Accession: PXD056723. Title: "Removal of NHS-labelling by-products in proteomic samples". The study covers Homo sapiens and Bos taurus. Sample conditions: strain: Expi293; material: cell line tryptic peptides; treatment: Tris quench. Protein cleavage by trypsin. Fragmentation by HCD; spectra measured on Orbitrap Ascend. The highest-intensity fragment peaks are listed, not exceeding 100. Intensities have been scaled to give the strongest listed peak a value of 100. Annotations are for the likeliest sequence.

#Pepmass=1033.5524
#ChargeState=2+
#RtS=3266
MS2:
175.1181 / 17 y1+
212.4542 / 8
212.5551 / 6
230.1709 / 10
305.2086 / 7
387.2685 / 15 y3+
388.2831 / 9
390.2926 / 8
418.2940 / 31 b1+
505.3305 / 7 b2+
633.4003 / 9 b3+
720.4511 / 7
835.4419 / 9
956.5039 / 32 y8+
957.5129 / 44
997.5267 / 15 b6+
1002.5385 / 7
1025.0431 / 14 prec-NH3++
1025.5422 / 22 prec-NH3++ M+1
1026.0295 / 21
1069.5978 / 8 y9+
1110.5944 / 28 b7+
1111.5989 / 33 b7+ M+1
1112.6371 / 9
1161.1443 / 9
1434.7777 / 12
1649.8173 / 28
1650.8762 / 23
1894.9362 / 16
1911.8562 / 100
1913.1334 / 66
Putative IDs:
1) [+304.2071]-ISQSNYIPTQQDVLR (99%)
Chemical formula: C84[13C]7H149N23[15N]2O29
Theoretical neutral mass: 2065.1129 Da
Mass error: -10.9 ppm
Bond coverage: 7 of 14
From protein: Guanine nucleotide-binding protein G(i) subunit alpha-3 (GNAI3, P08754)
Protein positions: 162-176
Taxon: Homo sapiens
Residues whose order the peaks leave open: S4-Y6, P8-D12, V13-L14